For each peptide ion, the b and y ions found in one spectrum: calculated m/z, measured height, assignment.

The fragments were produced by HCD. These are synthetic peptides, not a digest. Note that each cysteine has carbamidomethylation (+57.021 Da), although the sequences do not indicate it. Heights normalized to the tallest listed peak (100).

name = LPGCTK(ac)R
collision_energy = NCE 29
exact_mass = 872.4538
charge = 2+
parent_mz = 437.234
M/Z	relative abundance %	ion
175.1190	2	y(1)
211.1441	2	b(2)
303.6550	1	y(4) 2+
380.6922	100	y(6) 2+
446.2722	4	y(3)
606.3028	6	y(4)
663.3243	32	y(5)
760.3770	17	y(6)
//

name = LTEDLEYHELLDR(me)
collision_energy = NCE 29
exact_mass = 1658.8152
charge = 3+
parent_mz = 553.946
M/Z	relative abundance %	ion
189.1346	21	y(1)
215.1390	33	b(2)
304.1616	6	y(2)
398.7192	14	y(6) 2+
417.2456	10	y(3)
459.2086	5	b(4)
480.2509	21	y(7) 2+
530.3297	14	y(4)
544.7722	15	y(8) 2+
601.3142	36	y(9) 2+
658.8277	48	y(10) 2+
723.3490	95	y(11) 2+
773.8728	100	y(12) 2+
796.4312	33	y(6)
959.4945	26	y(7)
1088.5371	11	y(8)
1316.6481	2	y(10)
//

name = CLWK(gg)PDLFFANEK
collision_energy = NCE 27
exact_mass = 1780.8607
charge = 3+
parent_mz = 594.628
M/Z	relative abundance %	ion
147.1128	8	y(1)
274.1220	34	b(2)
304.6556	4	y(5) 2+
351.6732	6	b(4) 2+
378.1898	9	y(6) 2+
390.1983	12	y(3)
457.7131	8	b(6) 2+
460.2013	13	b(3)
461.2354	30	y(4)
514.2551	13	b(7) 2+
540.7717	25	y(9) 2+
608.3038	75	y(5)
661.8406	26	y(10) 2+
702.3392	16	b(4)
754.8802	41	y(11) 2+
755.3723	100	y(6)
811.4223	8	y(12) 2+
868.4564	20	y(7)
914.4189	6	b(6)
983.4833	9	y(8)
1027.5029	9	b(7)
1080.5360	50	y(9)
//

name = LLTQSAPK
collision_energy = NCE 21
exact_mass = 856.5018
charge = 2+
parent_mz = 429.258
M/Z	relative abundance %	ion
227.1754	32	b(2)
244.1656	9	y(2)
315.2027	2	y(3)
316.1741	5	y(6) 2+
328.2231	2	b(3)
372.7162	3	y(7) 2+
402.2347	5	y(4)
530.2933	6	y(5)
631.3409	100	y(6)
744.4250	15	y(7)
//

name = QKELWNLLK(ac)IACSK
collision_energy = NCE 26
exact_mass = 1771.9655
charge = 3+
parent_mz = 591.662
M/Z	relative abundance %	ion
147.1128	2	y(1)
234.1448	6	y(2)
289.6520	4	y(5) 2+
374.7047	17	y(6) 2+
386.2034	3	b(3)
394.1755	16	y(3)
400.2085	6	b(6) 2+
431.2468	16	y(7) 2+
456.7505	17	b(7) 2+
465.2126	42	y(4)
487.7888	6	y(8) 2+
499.2875	7	b(4)
513.2925	4	b(8) 2+
544.8102	2	y(9) 2+
578.2966	67	y(5)
598.3453	11	b(9) 2+
637.8499	2	y(10) 2+
654.8873	2	b(10) 2+
685.3668	3	b(5)
748.4022	100	y(6)
799.4097	12	b(6)
861.4863	41	y(7)
912.4938	14	b(7)
974.5703	8	y(8)
1025.5779	11	b(8)
1088.6133	2	y(9)
1195.6833	2	b(9)
//

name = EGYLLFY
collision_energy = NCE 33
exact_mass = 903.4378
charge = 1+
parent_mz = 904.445
M/Z	relative abundance %	ion
182.0812	3	y(1)
187.0713	12	b(2)
329.1496	21	y(2)
350.1347	100	b(3)
442.2336	2	y(3)
463.2187	38	b(4)
576.3028	8	b(5)
723.3712	1	b(6)
//

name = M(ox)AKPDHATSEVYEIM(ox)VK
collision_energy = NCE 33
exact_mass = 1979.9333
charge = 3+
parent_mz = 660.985
M/Z	relative abundance %	ion
147.1128	27	y(1)
219.0798	29	b(2)
246.1812	30	y(2)
280.1309	4	b(5) 2+
347.1747	4	b(3)
348.6603	100	b(6) 2+
384.1789	60	b(7) 2+
393.2166	41	y(3)
434.7027	57	b(8) 2+
506.3007	38	y(4)
542.7401	60	b(10) 2+
559.2545	18	b(5)
592.2742	27	b(11) 2+
635.3433	41	y(5)
673.8059	15	b(12) 2+
696.3134	21	b(6)
738.3272	42	b(13) 2+
767.3505	12	b(7)
798.4066	85	y(6)
817.8901	10	y(14) 2+
868.3982	5	b(8)
897.4750	30	y(7)
1026.5176	13	y(8)
1084.4728	7	b(10)
1113.5497	24	y(9)
1183.5413	5	b(11)
1214.5973	20	y(10)
//

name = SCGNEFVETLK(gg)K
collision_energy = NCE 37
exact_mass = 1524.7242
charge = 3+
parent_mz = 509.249
M/Z	relative abundance %	ion
147.1128	31	y(1)
248.0699	28	b(2)
305.0914	3	b(3)
389.2507	100	y(2)
419.1343	19	b(4)
502.3347	35	y(3)
548.1769	70	b(5)
603.3824	52	y(4)
695.2454	16	b(6)
732.4250	53	y(5)
831.4935	21	y(6)
978.5618	3	y(7)
1107.6045	3	y(8)
//